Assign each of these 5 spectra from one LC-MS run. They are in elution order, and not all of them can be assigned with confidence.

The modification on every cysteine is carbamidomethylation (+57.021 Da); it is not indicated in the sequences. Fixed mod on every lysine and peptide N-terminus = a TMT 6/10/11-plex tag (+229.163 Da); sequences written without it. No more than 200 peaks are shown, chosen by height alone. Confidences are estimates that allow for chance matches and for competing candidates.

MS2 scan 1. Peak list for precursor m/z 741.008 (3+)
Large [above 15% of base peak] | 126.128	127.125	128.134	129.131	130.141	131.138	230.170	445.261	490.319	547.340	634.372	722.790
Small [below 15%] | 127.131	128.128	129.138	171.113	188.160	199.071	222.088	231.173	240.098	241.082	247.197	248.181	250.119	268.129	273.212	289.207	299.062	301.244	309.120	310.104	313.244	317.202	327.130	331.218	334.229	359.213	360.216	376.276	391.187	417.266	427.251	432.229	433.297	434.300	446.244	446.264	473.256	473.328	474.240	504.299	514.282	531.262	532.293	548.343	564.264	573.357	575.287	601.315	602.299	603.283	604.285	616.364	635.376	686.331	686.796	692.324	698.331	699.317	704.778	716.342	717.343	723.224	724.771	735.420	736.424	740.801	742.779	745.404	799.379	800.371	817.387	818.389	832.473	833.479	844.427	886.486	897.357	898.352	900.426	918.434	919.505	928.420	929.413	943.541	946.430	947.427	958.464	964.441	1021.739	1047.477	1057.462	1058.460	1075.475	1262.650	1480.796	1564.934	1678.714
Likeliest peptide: unidentified

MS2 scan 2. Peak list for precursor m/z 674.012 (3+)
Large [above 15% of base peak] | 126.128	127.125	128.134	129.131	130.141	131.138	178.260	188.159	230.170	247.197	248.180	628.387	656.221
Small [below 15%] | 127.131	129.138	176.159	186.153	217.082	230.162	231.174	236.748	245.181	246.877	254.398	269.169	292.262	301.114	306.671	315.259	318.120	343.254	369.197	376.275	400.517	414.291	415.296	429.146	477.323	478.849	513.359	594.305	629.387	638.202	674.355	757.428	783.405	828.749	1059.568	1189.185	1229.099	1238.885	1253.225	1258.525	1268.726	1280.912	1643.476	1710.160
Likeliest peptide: LAVDEEENADNNTK, probability 0.95
Peak assignments: 230.170: intact tag, 126.128: tag reporter, 131.138: tag reporter, 130.141: tag reporter, 127.125: tag reporter, 128.134: tag reporter, 129.131: tag reporter, 628.387: b4, 376.275: y1, 231.174: intact tag iso1, 129.138: tag reporter, 127.131: tag reporter, 414.291: b2, 757.428: b5, 343.254: b1, 629.387: b4 iso1, 513.359: b3, 230.162: y2-H2O++, 415.296: b2 iso1, 315.259: a1, 477.323: y2

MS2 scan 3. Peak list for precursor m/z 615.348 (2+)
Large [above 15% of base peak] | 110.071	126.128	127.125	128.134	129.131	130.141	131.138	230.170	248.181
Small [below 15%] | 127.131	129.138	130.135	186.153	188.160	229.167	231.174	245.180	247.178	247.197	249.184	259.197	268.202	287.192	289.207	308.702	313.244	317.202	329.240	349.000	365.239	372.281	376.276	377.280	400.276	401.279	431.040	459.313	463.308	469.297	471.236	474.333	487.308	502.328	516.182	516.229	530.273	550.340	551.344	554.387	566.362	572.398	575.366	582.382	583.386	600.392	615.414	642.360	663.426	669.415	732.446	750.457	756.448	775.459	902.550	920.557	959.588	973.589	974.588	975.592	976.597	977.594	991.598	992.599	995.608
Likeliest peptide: GIS[+79.9663]ISSK, probability 0.45 / GIS[+79.9663]LSSK, probability 0.45
These differ only by I and L, which have the same mass.
Peak assignments (first sequence): 126.128: tag reporter, 131.138: tag reporter, 127.125: tag reporter, 130.141: tag reporter, 129.131: tag reporter, 128.134: tag reporter, 230.170: intact tag, 287.192: b1, 372.281: a2, 127.131: tag reporter, 469.297: b3-H3PO4, 129.138: tag reporter, 550.340: y3, 400.276: b2, 130.135: tag reporter, 259.197: a1, 463.308: y2, 376.276: y1, 231.174: intact tag iso1, 582.382: b4-H3PO4, 732.446: y5-H3PO4, 663.426: y4, 669.415: b5-H3PO4, 756.448: b6-H3PO4, 583.386: b4-H3PO4 iso1, 377.280: y1 iso1, 566.362: prec-H3PO4++, 401.279: b2 iso1, 551.344: y3 iso1

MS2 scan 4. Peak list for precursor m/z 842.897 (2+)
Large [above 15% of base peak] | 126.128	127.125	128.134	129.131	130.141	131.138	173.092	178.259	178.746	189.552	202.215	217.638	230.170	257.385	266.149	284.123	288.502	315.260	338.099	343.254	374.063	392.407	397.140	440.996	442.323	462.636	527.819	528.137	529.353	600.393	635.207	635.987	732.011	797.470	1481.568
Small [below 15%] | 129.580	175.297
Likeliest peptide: IVSAQS[+79.9663]LAEDDVE, probability 0.70
Peak assignments: 230.170: intact tag, 131.138: tag reporter, 797.470: b6-H3PO4, 129.131: tag reporter, 126.128: tag reporter, 128.134: tag reporter, 529.353: b3, 130.141: tag reporter, 442.323: b2, 600.393: b4, 127.125: tag reporter, 343.254: b1, 315.260: a1

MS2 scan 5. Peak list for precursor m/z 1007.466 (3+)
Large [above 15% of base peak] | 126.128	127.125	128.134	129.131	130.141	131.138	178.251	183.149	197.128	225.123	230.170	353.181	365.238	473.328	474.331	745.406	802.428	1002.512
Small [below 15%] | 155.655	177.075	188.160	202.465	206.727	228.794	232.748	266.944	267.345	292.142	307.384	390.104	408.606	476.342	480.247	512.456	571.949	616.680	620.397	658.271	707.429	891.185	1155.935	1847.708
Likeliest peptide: unknown

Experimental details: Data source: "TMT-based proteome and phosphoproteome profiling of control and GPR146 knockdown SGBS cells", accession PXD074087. Organism: Homo sapiens. The study asks how the orphan receptor GPR146 shapes protein abundance and phosphorylation signalling in human SGBS preadipocytes. Control and GPR146 knockdown cells (three replicates each) were multiplexed with TMT6plex and analysed as total proteome input and as TiO2-enriched phosphopeptides, each fractionated by high-pH reversed phase. The sample: strain: SGBS; material: preadipocyte cells; extract: TiO2-enriched phosphopeptides; multiplexed conditions: control and GPR146 knockdown, 3 replicates each. Protein cleavage by trypsin. Spectra from Orbitrap Fusion Lumos, fragmentation method HCD.